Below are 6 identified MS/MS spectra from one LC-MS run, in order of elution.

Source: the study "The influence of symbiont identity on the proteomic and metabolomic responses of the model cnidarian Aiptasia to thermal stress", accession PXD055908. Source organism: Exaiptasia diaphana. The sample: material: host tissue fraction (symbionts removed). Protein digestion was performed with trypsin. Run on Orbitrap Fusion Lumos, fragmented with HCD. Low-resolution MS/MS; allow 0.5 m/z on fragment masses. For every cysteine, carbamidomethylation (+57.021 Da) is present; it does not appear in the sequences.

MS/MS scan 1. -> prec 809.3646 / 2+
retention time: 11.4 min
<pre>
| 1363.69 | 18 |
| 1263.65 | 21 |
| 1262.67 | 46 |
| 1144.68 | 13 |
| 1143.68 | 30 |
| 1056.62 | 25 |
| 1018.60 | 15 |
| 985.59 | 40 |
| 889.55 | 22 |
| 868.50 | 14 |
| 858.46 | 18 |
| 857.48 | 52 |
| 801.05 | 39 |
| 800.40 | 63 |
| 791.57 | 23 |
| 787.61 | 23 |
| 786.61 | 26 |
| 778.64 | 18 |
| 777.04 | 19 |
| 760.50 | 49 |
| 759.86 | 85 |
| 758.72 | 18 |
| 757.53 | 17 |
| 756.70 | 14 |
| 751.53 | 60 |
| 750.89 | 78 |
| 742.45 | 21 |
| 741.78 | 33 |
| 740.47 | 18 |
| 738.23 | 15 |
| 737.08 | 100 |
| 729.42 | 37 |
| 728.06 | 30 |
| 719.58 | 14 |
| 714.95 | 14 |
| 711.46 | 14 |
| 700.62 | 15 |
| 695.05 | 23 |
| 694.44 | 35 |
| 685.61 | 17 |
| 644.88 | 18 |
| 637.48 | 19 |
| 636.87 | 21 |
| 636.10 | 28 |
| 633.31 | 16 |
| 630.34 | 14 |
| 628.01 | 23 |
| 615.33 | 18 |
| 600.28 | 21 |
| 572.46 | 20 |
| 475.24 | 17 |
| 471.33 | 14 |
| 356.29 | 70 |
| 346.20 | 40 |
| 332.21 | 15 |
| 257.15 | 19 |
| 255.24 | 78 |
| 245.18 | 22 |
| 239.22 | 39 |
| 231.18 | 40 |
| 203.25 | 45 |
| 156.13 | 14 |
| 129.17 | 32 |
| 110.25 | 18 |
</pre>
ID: TEDESAKKEEDTHV
ID confidence: 99%
Formula: C65H104N18O30; Precursor mass error: -1.2 ppm; Protein's organism: Exaiptasia diaphana; Observed mass: 1616.715 Da; Stretches of unproven order: T1-E2
Explained peaks:
<pre>
| 1363.69 | 18 | = b12+
| 1263.65 | 21 | = b11+ isotope
| 1262.67 | 46 | = b11+
| 1144.68 | 13 | = y10+ isotope
| 1143.68 | 30 | = y10+
| 1056.62 | 25 | = y9+
| 1018.60 | 15 | = b9+
| 985.59 | 40 | = y8+
| 889.55 | 22 | = b8+
| 868.50 | 14 | = unknown
| 858.46 | 18 | = y7+ isotope
| 857.48 | 52 | = y7+
| 801.05 | 39 | = unknown
| 800.40 | 63 | = prec-H2O++
| 791.57 | 23 | = unknown
| 787.61 | 23 | = unknown
| 786.61 | 26 | = unknown
| 778.64 | 18 | = unknown
| 777.04 | 19 | = unknown
| 760.50 | 49 | = unknown
| 759.86 | 85 | = unknown
| 758.72 | 18 | = unknown
| 757.53 | 17 | = unknown
| 756.70 | 14 | = unknown
| 751.53 | 60 | = unknown
| 750.89 | 78 | = b13++
| 742.45 | 21 | = unknown
| 741.78 | 33 | = unknown
| 740.47 | 18 | = unknown
| 738.23 | 15 | = unknown
| 737.08 | 100 | = unknown
| 729.42 | 37 | = y6+
| 728.06 | 30 | = unknown
| 719.58 | 14 | = unknown
| 714.95 | 14 | = unknown
| 711.46 | 14 | = y6-H2O+
| 700.62 | 15 | = unknown
| 695.05 | 23 | = unknown
| 694.44 | 35 | = y12++
| 685.61 | 17 | = unknown
| 644.88 | 18 | = unknown
| 637.48 | 19 | = unknown
| 636.87 | 21 | = unknown
| 636.10 | 28 | = unknown
| 633.31 | 16 | = b6+
| 630.34 | 14 | = unknown
| 628.01 | 23 | = y11-H2O++
| 615.33 | 18 | = b6-H2O+
| 600.28 | 21 | = y5+
| 572.46 | 20 | = y10++
| 475.24 | 17 | = b4+
| 471.33 | 14 | = y4+
| 356.29 | 70 | = y3+
| 346.20 | 40 | = b3+
| 332.21 | 15 | = unknown
| 257.15 | 19 | = unknown
| 255.24 | 78 | = y2+
| 245.18 | 22 | = unknown
| 239.22 | 39 | = unknown
| 231.18 | 40 | = b2+
| 203.25 | 45 | = a2+
| 156.13 | 14 | = unknown
| 129.17 | 32 | = unknown
| 110.25 | 18 | = imm(H)
</pre>

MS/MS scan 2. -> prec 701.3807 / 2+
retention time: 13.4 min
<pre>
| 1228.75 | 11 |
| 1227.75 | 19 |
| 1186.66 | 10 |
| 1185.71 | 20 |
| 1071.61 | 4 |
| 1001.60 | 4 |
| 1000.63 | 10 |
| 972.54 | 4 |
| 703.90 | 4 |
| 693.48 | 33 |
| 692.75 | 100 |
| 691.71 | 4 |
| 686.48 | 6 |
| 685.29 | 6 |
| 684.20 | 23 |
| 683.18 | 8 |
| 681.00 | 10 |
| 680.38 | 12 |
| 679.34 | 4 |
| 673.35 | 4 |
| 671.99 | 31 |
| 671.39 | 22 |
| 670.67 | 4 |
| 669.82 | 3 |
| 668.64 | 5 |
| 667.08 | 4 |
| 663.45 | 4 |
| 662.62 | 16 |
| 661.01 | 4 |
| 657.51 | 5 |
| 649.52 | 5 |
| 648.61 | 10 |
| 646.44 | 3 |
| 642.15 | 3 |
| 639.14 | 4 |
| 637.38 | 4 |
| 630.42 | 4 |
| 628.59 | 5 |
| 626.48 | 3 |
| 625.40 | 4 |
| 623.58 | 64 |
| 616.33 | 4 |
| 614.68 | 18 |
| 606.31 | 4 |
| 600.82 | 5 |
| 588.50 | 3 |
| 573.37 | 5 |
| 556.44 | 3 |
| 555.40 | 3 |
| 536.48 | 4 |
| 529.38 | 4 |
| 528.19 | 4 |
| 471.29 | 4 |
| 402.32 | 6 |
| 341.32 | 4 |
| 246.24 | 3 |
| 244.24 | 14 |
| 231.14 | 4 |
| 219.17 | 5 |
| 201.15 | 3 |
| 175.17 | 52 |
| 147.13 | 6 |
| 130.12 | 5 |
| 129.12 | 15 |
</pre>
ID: RASIQEVSEARR
ID confidence: 90%
Formula: C56H100N22O20; Precursor mass error: -1.1 ppm; Protein's organism: Exaiptasia diaphana; Observed mass: 1400.747 Da; Stretches of unproven order: A2-Q5, E6-E9
Explained peaks:
<pre>
| 1228.75 | 11 | = b11+ isotope
| 1227.75 | 19 | = b11+
| 1186.66 | 10 | = unknown
| 1185.71 | 20 | = unknown
| 1071.61 | 4 | = b10+
| 1001.60 | 4 | = b9+ isotope
| 1000.63 | 10 | = b9+
| 972.54 | 4 | = a9+
| 703.90 | 4 | = unknown
| 693.48 | 33 | = unknown
| 692.75 | 100 | = prec-H2O++
| 691.71 | 4 | = unknown
| 686.48 | 6 | = unknown
| 685.29 | 6 | = unknown
| 684.20 | 23 | = unknown
| 683.18 | 8 | = unknown
| 681.00 | 10 | = unknown
| 680.38 | 12 | = unknown
| 679.34 | 4 | = unknown
| 673.35 | 4 | = unknown
| 671.99 | 31 | = unknown
| 671.39 | 22 | = unknown
| 670.67 | 4 | = unknown
| 669.82 | 3 | = unknown
| 668.64 | 5 | = unknown
| 667.08 | 4 | = unknown
| 663.45 | 4 | = unknown
| 662.62 | 16 | = unknown
| 661.01 | 4 | = unknown
| 657.51 | 5 | = a6+
| 649.52 | 5 | = unknown
| 648.61 | 10 | = unknown
| 646.44 | 3 | = unknown
| 642.15 | 3 | = unknown
| 639.14 | 4 | = unknown
| 637.38 | 4 | = unknown
| 630.42 | 4 | = unknown
| 628.59 | 5 | = unknown
| 626.48 | 3 | = unknown
| 625.40 | 4 | = unknown
| 623.58 | 64 | = y11++
| 616.33 | 4 | = unknown
| 614.68 | 18 | = b11++ or y11-H2O++
| 606.31 | 4 | = unknown
| 600.82 | 5 | = unknown
| 588.50 | 3 | = unknown
| 573.37 | 5 | = unknown
| 556.44 | 3 | = b5+
| 555.40 | 3 | = unknown
| 536.48 | 4 | = unknown
| 529.38 | 4 | = unknown
| 528.19 | 4 | = unknown
| 471.29 | 4 | = unknown
| 402.32 | 6 | = y3+
| 341.32 | 4 | = unknown
| 246.24 | 3 | = unknown
| 244.24 | 14 | = unknown
| 231.14 | 4 | = unknown
| 219.17 | 5 | = unknown
| 201.15 | 3 | = unknown
| 175.17 | 52 | = y1+
| 147.13 | 6 | = unknown
| 130.12 | 5 | = unknown
| 129.12 | 15 | = a1+
</pre>

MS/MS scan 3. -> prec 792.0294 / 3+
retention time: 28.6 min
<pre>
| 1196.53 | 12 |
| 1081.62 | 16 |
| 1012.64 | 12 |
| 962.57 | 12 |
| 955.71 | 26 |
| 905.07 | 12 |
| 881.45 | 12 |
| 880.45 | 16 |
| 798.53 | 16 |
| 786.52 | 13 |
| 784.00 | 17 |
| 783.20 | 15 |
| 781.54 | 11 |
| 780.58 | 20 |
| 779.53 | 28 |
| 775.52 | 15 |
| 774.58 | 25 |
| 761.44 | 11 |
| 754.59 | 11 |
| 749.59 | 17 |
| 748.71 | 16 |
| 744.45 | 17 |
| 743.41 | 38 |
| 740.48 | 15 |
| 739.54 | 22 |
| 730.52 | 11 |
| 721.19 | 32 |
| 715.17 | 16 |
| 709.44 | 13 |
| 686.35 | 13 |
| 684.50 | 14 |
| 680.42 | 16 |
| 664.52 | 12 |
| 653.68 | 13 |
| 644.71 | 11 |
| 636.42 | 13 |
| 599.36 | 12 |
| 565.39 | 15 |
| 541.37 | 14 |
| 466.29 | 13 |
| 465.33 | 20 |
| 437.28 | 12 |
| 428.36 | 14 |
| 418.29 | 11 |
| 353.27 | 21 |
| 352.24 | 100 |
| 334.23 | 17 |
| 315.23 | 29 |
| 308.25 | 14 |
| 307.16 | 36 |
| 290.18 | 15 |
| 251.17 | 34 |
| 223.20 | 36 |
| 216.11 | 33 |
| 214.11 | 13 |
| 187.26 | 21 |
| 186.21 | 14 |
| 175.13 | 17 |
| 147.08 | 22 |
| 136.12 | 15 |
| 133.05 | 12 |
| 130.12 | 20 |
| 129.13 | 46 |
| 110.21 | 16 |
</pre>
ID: TLHITNVVANDDSNHGSYECK
ID confidence: 99%
Formula: C98H152N30O37S; Precursor mass error: +0.4 ppm; Protein's organism: Exaiptasia diaphana; Observed mass: 2373.066 Da; Stretches of unproven order: T1-H3, A9-D11, S13-N14, Y18-E19
Explained peaks:
<pre>
| 1196.53 | 12 | = y10+
| 1081.62 | 16 | = y9+
| 1012.64 | 12 | = unknown
| 962.57 | 12 | = unknown
| 955.71 | 26 | = y17++
| 905.07 | 12 | = y16++
| 881.45 | 12 | = unknown
| 880.45 | 16 | = y7+
| 798.53 | 16 | = y14++
| 786.52 | 13 | = unknown
| 784.00 | 17 | = unknown
| 783.20 | 15 | = unknown
| 781.54 | 11 | = unknown
| 780.58 | 20 | = unknown
| 779.53 | 28 | = b7+
| 775.52 | 15 | = unknown
| 774.58 | 25 | = unknown
| 761.44 | 11 | = b7-H2O+
| 754.59 | 11 | = unknown
| 749.59 | 17 | = unknown
| 748.71 | 16 | = y13++
| 744.45 | 17 | = y6+ isotope
| 743.41 | 38 | = y6+
| 740.48 | 15 | = unknown
| 739.54 | 22 | = unknown
| 730.52 | 11 | = unknown
| 721.19 | 32 | = unknown
| 715.17 | 16 | = unknown
| 709.44 | 13 | = unknown
| 686.35 | 13 | = y5+
| 684.50 | 14 | = unknown
| 680.42 | 16 | = b6+
| 664.52 | 12 | = unknown
| 653.68 | 13 | = unknown
| 644.71 | 11 | = unknown
| 636.42 | 13 | = unknown
| 599.36 | 12 | = y4+
| 565.39 | 15 | = unknown
| 541.37 | 14 | = y9++
| 466.29 | 13 | = unknown
| 465.33 | 20 | = b4+
| 437.28 | 12 | = unknown
| 428.36 | 14 | = unknown
| 418.29 | 11 | = unknown
| 353.27 | 21 | = b3+ isotope
| 352.24 | 100 | = b3+
| 334.23 | 17 | = b3-H2O+
| 315.23 | 29 | = unknown
| 308.25 | 14 | = unknown
| 307.16 | 36 | = y2+
| 290.18 | 15 | = y2-NH3+
| 251.17 | 34 | = unknown
| 223.20 | 36 | = unknown
| 216.11 | 33 | = unknown
| 214.11 | 13 | = unknown
| 187.26 | 21 | = a2+
| 186.21 | 14 | = unknown
| 175.13 | 17 | = unknown
| 147.08 | 22 | = y1+
| 136.12 | 15 | = imm(Y)
| 133.05 | 12 | = unknown
| 130.12 | 20 | = unknown
| 129.13 | 46 | = y1-H2O+
| 110.21 | 16 | = imm(H)
</pre>

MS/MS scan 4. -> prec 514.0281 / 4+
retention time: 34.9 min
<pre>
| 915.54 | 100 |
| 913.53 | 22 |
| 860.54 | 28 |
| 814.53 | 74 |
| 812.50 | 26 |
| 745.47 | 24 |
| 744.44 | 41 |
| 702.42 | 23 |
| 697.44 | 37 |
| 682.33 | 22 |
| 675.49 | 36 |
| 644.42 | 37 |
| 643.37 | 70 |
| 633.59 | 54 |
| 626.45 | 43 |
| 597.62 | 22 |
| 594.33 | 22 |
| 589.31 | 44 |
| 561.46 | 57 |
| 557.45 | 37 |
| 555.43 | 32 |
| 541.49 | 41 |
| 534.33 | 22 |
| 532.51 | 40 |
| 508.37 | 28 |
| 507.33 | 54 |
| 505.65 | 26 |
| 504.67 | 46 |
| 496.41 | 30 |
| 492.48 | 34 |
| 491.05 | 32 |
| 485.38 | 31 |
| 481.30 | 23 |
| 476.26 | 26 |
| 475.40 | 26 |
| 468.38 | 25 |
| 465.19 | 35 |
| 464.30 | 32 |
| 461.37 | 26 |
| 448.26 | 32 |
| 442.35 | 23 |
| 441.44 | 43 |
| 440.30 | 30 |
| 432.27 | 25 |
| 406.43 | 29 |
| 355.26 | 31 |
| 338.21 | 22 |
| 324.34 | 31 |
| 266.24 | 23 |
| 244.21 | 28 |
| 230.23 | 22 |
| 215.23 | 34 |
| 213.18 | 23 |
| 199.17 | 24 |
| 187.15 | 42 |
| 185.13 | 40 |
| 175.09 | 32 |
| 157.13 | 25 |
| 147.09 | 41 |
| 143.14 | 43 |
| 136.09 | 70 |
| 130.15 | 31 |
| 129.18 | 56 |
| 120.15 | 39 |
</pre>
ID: AAVHQPALAILSHTPEGANR
ID confidence: 99%
Formula: C89H145N29O27; Precursor mass error: -1.5 ppm; Protein's organism: Exaiptasia diaphana; Observed mass: 2052.083 Da; Stretches of unproven order: V3-Q5, P6-A7, A9-I10, L11-H13, P15-N19
Explained peaks:
<pre>
| 915.54 | 100 | = unknown
| 913.53 | 22 | = unknown
| 860.54 | 28 | = unknown
| 814.53 | 74 | = unknown
| 812.50 | 26 | = unknown
| 745.47 | 24 | = y7+ isotope
| 744.44 | 41 | = y7+
| 702.42 | 23 | = unknown
| 697.44 | 37 | = unknown
| 682.33 | 22 | = unknown
| 675.49 | 36 | = b7+
| 644.42 | 37 | = y6+ isotope
| 643.37 | 70 | = y6+
| 633.59 | 54 | = y12++
| 626.45 | 43 | = unknown
| 597.62 | 22 | = unknown
| 594.33 | 22 | = unknown
| 589.31 | 44 | = unknown
| 561.46 | 57 | = unknown
| 557.45 | 37 | = unknown
| 555.43 | 32 | = unknown
| 541.49 | 41 | = y10++
| 534.33 | 22 | = b11-H2O++
| 532.51 | 40 | = unknown
| 508.37 | 28 | = unknown
| 507.33 | 54 | = b5+
| 505.65 | 26 | = unknown
| 504.67 | 46 | = unknown
| 496.41 | 30 | = unknown
| 492.48 | 34 | = unknown
| 491.05 | 32 | = unknown
| 485.38 | 31 | = unknown
| 481.30 | 23 | = unknown
| 476.26 | 26 | = unknown
| 475.40 | 26 | = unknown
| 468.38 | 25 | = unknown
| 465.19 | 35 | = unknown
| 464.30 | 32 | = unknown
| 461.37 | 26 | = unknown
| 448.26 | 32 | = unknown
| 442.35 | 23 | = unknown
| 441.44 | 43 | = unknown
| 440.30 | 30 | = unknown
| 432.27 | 25 | = unknown
| 406.43 | 29 | = unknown
| 355.26 | 31 | = unknown
| 338.21 | 22 | = b7++
| 324.34 | 31 | = unknown
| 266.24 | 23 | = unknown
| 244.21 | 28 | = unknown
| 230.23 | 22 | = unknown
| 215.23 | 34 | = unknown
| 213.18 | 23 | = unknown
| 199.17 | 24 | = unknown
| 187.15 | 42 | = unknown
| 185.13 | 40 | = unknown
| 175.09 | 32 | = y1+
| 157.13 | 25 | = y1-H2O+
| 147.09 | 41 | = unknown
| 143.14 | 43 | = b2+
| 136.09 | 70 | = unknown
| 130.15 | 31 | = unknown
| 129.18 | 56 | = unknown
| 120.15 | 39 | = unknown
</pre>

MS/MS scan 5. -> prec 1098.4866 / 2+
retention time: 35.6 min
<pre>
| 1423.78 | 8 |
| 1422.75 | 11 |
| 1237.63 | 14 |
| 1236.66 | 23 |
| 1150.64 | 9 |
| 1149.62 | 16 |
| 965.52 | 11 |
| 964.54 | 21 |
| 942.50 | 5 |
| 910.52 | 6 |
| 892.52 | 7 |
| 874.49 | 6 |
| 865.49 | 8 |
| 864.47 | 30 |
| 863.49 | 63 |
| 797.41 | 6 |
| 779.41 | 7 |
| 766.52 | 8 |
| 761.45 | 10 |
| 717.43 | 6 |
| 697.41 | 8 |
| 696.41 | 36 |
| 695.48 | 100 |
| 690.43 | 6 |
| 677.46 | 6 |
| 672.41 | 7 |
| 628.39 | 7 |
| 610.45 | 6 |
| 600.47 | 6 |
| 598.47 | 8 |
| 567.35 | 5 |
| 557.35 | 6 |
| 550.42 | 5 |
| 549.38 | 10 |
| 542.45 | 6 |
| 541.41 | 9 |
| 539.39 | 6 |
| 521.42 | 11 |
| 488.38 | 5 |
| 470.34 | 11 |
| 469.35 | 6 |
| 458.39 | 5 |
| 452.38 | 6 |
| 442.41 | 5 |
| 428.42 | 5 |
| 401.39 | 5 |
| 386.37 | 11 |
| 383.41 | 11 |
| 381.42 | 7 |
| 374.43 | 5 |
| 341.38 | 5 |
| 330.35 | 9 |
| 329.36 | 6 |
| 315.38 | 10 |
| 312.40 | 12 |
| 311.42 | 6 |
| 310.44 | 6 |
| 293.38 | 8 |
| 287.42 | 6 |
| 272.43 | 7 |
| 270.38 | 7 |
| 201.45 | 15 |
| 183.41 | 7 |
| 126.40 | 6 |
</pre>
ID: EAEASSAQWSGQTPAPGCAYK
ID confidence: 99%
Formula: C93H138N26O34S; Precursor mass error: -0.1 ppm; Protein's organism: Exaiptasia diaphana; Observed mass: 2194.959 Da; Stretches of unproven order: E1-E3, S6-Q8, G11-Q12, Y20-K21
Explained peaks:
<pre>
| 1423.78 | 8 | = y13+ isotope
| 1422.75 | 11 | = y13+
| 1237.63 | 14 | = y12+ isotope
| 1236.66 | 23 | = y12+
| 1150.64 | 9 | = y11+ isotope
| 1149.62 | 16 | = y11+
| 965.52 | 11 | = y9+ isotope
| 964.54 | 21 | = y9+
| 942.50 | 5 | = b9-H2O+
| 910.52 | 6 | = unknown
| 892.52 | 7 | = unknown
| 874.49 | 6 | = unknown
| 865.49 | 8 | = unknown
| 864.47 | 30 | = y8+ isotope
| 863.49 | 63 | = y8+
| 797.41 | 6 | = unknown
| 779.41 | 7 | = unknown
| 766.52 | 8 | = y7+
| 761.45 | 10 | = unknown
| 717.43 | 6 | = unknown
| 697.41 | 8 | = unknown
| 696.41 | 36 | = y6+ isotope
| 695.48 | 100 | = y6+
| 690.43 | 6 | = unknown
| 677.46 | 6 | = y6-H2O+
| 672.41 | 7 | = unknown
| 628.39 | 7 | = b7-H2O+
| 610.45 | 6 | = unknown
| 600.47 | 6 | = unknown
| 598.47 | 8 | = y5+
| 567.35 | 5 | = unknown
| 557.35 | 6 | = b6-H2O+
| 550.42 | 5 | = unknown
| 549.38 | 10 | = unknown
| 542.45 | 6 | = unknown
| 541.41 | 9 | = y4+
| 539.39 | 6 | = unknown
| 521.42 | 11 | = unknown
| 488.38 | 5 | = b5+
| 470.34 | 11 | = b5-H2O+
| 469.35 | 6 | = unknown
| 458.39 | 5 | = unknown
| 452.38 | 6 | = unknown
| 442.41 | 5 | = unknown
| 428.42 | 5 | = unknown
| 401.39 | 5 | = b4+
| 386.37 | 11 | = unknown
| 383.41 | 11 | = b4-H2O+
| 381.42 | 7 | = y3+
| 374.43 | 5 | = unknown
| 341.38 | 5 | = unknown
| 330.35 | 9 | = b3+
| 329.36 | 6 | = unknown
| 315.38 | 10 | = unknown
| 312.40 | 12 | = unknown
| 311.42 | 6 | = unknown
| 310.44 | 6 | = y2+
| 293.38 | 8 | = unknown
| 287.42 | 6 | = unknown
| 272.43 | 7 | = unknown
| 270.38 | 7 | = unknown
| 201.45 | 15 | = unknown
| 183.41 | 7 | = unknown
| 126.40 | 6 | = unknown
</pre>

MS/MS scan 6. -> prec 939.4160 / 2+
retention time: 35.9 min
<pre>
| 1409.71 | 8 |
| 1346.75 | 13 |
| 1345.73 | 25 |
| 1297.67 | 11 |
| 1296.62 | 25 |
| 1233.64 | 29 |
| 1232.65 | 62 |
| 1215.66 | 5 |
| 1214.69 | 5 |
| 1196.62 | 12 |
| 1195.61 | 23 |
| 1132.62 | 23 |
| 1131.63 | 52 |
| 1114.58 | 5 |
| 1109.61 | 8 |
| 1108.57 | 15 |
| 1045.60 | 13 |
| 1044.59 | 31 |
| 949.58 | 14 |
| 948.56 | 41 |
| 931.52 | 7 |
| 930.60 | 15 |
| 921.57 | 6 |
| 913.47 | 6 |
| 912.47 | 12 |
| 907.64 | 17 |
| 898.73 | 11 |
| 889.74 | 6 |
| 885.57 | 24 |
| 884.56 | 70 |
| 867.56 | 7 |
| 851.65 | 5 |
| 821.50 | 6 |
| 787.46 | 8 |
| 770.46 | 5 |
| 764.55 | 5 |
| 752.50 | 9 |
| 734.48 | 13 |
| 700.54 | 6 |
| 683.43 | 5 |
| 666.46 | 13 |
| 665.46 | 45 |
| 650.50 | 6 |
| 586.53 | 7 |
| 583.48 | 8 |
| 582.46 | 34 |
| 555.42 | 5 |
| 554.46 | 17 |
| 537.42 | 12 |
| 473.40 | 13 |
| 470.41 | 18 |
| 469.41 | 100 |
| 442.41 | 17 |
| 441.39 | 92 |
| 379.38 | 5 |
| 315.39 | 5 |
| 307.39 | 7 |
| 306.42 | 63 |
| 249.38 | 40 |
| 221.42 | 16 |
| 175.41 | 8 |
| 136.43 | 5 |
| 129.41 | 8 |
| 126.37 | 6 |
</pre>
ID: [Gln->pyro-Glu]-QHGYLTSCPSNLGTGM[Oxidation]R
ID confidence: 99%
Formula: C77H120N24O27S2; Precursor mass error: -1.2 ppm; Protein's organism: Exaiptasia diaphana; Observed mass: 1876.817 Da; Stretches of unproven order: Q1-H2, G13-T14, G15-M16
Explained peaks:
<pre>
| 1409.71 | 8 | = y13+
| 1346.75 | 13 | = unknown
| 1345.73 | 25 | = unknown
| 1297.67 | 11 | = y12+ isotope
| 1296.62 | 25 | = y12+
| 1233.64 | 29 | = unknown
| 1232.65 | 62 | = unknown
| 1215.66 | 5 | = unknown
| 1214.69 | 5 | = unknown
| 1196.62 | 12 | = y11+ isotope
| 1195.61 | 23 | = y11+
| 1132.62 | 23 | = unknown
| 1131.63 | 52 | = unknown
| 1114.58 | 5 | = b10+
| 1109.61 | 8 | = y10+ isotope
| 1108.57 | 15 | = y10+
| 1045.60 | 13 | = unknown
| 1044.59 | 31 | = unknown
| 949.58 | 14 | = y9+ isotope
| 948.56 | 41 | = y9+
| 931.52 | 7 | = unknown
| 930.60 | 15 | = unknown
| 921.57 | 6 | = unknown
| 913.47 | 6 | = unknown
| 912.47 | 12 | = b8-H2O+
| 907.64 | 17 | = unknown
| 898.73 | 11 | = unknown
| 889.74 | 6 | = unknown
| 885.57 | 24 | = unknown
| 884.56 | 70 | = unknown
| 867.56 | 7 | = unknown
| 851.65 | 5 | = y8+
| 821.50 | 6 | = unknown
| 787.46 | 8 | = unknown
| 770.46 | 5 | = b7+
| 764.55 | 5 | = y7+
| 752.50 | 9 | = b7-H2O+
| 734.48 | 13 | = unknown
| 700.54 | 6 | = unknown
| 683.43 | 5 | = b6+
| 666.46 | 13 | = unknown
| 665.46 | 45 | = b6-H2O+
| 650.50 | 6 | = y6+
| 586.53 | 7 | = unknown
| 583.48 | 8 | = b5+ isotope
| 582.46 | 34 | = b5+
| 555.42 | 5 | = unknown
| 554.46 | 17 | = a5+
| 537.42 | 12 | = y5+
| 473.40 | 13 | = unknown
| 470.41 | 18 | = b4+ isotope
| 469.41 | 100 | = b4+
| 442.41 | 17 | = unknown
| 441.39 | 92 | = a4+
| 379.38 | 5 | = y3+
| 315.39 | 5 | = unknown
| 307.39 | 7 | = unknown
| 306.42 | 63 | = b3+
| 249.38 | 40 | = b2+
| 221.42 | 16 | = a2+
| 175.41 | 8 | = y1+
| 136.43 | 5 | = imm(Y)
| 129.41 | 8 | = unknown
| 126.37 | 6 | = unknown
</pre>